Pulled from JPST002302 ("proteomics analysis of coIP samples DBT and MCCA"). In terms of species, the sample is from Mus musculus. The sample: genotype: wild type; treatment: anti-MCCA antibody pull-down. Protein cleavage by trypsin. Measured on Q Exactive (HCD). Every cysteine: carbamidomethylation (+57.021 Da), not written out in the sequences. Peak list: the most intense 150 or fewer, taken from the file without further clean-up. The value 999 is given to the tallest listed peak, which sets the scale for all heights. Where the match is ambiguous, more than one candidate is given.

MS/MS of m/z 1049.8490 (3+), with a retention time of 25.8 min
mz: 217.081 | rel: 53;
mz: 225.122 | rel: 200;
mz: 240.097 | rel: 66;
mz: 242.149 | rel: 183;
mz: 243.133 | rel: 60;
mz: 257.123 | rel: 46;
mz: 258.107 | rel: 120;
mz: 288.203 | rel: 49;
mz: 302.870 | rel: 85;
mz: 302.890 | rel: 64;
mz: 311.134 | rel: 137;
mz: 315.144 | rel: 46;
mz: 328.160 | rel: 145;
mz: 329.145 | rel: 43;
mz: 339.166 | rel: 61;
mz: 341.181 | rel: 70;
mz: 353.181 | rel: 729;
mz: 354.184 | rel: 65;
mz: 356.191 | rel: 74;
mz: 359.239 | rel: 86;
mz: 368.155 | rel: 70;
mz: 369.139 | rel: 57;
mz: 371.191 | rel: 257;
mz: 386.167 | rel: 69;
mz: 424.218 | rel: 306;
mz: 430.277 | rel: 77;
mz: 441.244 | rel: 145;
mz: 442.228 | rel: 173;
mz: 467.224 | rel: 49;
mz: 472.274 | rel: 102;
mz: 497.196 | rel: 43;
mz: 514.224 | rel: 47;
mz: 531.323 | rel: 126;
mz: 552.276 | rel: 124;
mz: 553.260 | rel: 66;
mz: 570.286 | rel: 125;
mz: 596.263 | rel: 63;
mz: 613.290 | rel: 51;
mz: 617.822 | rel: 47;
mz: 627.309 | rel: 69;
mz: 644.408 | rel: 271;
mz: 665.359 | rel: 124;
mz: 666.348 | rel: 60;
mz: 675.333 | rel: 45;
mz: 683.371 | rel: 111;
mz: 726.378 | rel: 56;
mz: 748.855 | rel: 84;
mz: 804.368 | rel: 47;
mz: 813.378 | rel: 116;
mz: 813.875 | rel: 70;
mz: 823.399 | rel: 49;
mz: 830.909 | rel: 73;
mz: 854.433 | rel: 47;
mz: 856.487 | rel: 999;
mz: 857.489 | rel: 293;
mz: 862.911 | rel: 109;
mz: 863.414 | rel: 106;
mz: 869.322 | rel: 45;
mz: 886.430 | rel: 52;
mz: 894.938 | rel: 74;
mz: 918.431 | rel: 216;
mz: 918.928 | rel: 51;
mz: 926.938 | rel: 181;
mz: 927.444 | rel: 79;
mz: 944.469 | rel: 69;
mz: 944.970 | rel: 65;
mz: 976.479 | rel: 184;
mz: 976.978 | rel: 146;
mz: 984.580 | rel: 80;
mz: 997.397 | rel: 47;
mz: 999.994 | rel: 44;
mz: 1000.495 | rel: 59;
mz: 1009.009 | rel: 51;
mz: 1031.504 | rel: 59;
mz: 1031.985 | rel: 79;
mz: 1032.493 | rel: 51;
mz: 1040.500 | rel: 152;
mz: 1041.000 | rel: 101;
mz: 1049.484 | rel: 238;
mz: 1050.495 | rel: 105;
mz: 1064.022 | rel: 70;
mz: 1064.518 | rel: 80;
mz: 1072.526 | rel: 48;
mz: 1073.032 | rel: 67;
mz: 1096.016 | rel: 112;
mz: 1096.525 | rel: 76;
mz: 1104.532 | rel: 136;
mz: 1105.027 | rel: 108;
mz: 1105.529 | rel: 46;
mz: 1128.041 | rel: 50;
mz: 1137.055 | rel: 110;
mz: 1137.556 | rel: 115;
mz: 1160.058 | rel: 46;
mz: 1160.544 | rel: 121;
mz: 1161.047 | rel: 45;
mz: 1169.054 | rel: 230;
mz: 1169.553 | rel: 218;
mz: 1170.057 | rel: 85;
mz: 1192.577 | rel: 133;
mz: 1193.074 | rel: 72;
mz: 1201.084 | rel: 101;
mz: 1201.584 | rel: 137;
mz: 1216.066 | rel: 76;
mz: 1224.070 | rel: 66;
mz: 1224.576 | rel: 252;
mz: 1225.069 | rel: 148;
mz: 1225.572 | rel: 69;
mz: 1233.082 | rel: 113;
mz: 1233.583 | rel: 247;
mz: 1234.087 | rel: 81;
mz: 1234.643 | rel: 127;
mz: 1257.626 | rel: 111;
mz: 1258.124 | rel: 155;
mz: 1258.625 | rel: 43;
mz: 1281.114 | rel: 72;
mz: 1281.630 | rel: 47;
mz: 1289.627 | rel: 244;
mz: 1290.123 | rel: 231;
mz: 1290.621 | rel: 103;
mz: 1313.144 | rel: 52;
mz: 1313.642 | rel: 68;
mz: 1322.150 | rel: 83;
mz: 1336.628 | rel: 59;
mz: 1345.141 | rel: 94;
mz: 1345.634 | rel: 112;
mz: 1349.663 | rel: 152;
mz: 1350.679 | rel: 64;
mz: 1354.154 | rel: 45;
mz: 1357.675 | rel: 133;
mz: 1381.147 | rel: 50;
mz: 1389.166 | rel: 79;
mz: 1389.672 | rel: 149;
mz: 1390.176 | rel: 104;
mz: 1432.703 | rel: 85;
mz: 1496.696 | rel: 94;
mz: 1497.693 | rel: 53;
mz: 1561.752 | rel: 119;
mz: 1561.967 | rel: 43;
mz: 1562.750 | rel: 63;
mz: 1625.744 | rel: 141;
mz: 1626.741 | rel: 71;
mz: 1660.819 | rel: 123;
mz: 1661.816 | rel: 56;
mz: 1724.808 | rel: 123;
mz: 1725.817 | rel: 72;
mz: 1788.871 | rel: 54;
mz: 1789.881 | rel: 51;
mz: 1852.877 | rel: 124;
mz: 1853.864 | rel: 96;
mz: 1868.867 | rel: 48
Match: ELQAQLQEQQVQVEM(+15.99)DM(+31.99)SKPDLTAALR (confidence 85%); alternatively something unlisted (confidence 15%)
Modifications: oxidation on M15 and dioxidation on M17
Elemental formula: C130H219N37O49S2
Cleavages seen: 22 of 26
Order not shown by the fragments: E1-L2, M17-S18, P20-D21, L26-R27
Peaks accounted for: 225.12 b2-H2O; 240.10 int(QE-H2O); 242.15 int(LQ); 243.13 b2; 257.12 int(QQ); 258.11 int(QE); 288.20 y2; 328.16 int(QAQ); 341.18 int(KPD); 353.18 b3-H2O; 354.18 b3-H2O iso1; 356.19 int(QQV); 359.24 y3; 368.16 int(QEQ-H2O); 371.19 b3; 386.17 int(QEQ); 424.22 b4-H2O; 430.28 y4; 441.24 int(LQAQ); 442.23 b4; 514.22 int(QEQQ); 531.32 y5; 552.28 b5-H2O; 553.26 b5-NH3; 570.29 b5; 617.82 y11²⁺; 644.41 y6; 665.36 b6-H2O; 666.35 b6-NH3; 675.33 y12²⁺; 683.37 b6; 748.86 y13²⁺; 804.37 y14-H2O²⁺; 813.38 y14²⁺; 813.88 y14²⁺ iso1; 830.91 y15-CH4SO²⁺; 856.49 y8; 857.49 y8 iso1; 862.91 y15²⁺; 863.41 y15²⁺ iso1; 894.94 y16-CH4SO²⁺; 918.43 y16-NH3²⁺; 918.93 y16-NH3²⁺ iso1; 926.94 y16²⁺; 927.44 y16²⁺ iso1; 944.47 y17-CH4SO²⁺; 944.97 y17-CH4SO²⁺ iso1; 976.48 y17²⁺; 976.98 y17²⁺ iso1; 984.58 y9; 1031.50 y18-H2O²⁺; 1031.99 y18-NH3²⁺; 1032.49 y18-NH3²⁺ iso1; 1040.50 y18²⁺; 1041.00 y18²⁺ iso1; 1072.53 y19-CH4SO²⁺; 1073.03 y19-CH4SO²⁺ iso1; 1096.02 y19-NH3²⁺; 1096.53 y19-NH3²⁺ iso1; 1104.53 y19²⁺; 1105.03 y19²⁺ iso1; 1105.53 y19²⁺ iso2; 1137.06 y20-CH4SO²⁺; 1137.56 y20-CH4SO²⁺ iso1; 1160.06 y20-H2O²⁺; 1160.54 y20-NH3²⁺; 1161.05 y20-NH3²⁺ iso1; 1169.05 y20²⁺; 1169.55 y20²⁺ iso1; 1170.06 y20²⁺ iso2; 1201.08 y21-CH4SO²⁺; 1201.58 y21-CH4SO²⁺ iso1; 1224.07 y21-H2O²⁺; 1224.58 y21-NH3²⁺; 1225.07 y21-NH3²⁺ iso1; 1225.57 y21-NH3²⁺ iso2; 1233.08 y21²⁺; 1233.58 y21²⁺ iso1; 1234.09 y21²⁺ iso2; 1234.64 y11; 1257.63 y22-CH4SO²⁺; 1258.12 y22-CH4SO²⁺ iso1; 1258.63 y22-CH4SO²⁺ iso2; 1281.11 y22-NH3²⁺; 1289.63 y22²⁺; 1290.12 y22²⁺ iso1; 1290.62 y22²⁺ iso2; 1345.14 y23-NH3²⁺; 1345.63 y23-NH3²⁺ iso1; 1349.66 y12; 1389.17 y24²⁺; 1389.67 y24²⁺ iso1; 1390.18 y24²⁺ iso2; 1432.70 y13-CH4SO; 1496.70 y13; 1497.69 y13 iso1; 1561.75 y14-CH4SO; 1562.75 y14-CH4SO iso1; 1625.74 y14; 1626.74 y14 iso1; 1660.82 y15-CH4SO; 1661.82 y15-CH4SO iso1; 1724.81 y15; 1725.82 y15 iso1; 1788.87 y16-CH4SO; 1789.88 y16-CH4SO iso1; 1852.88 y16; 1853.86 y16 iso1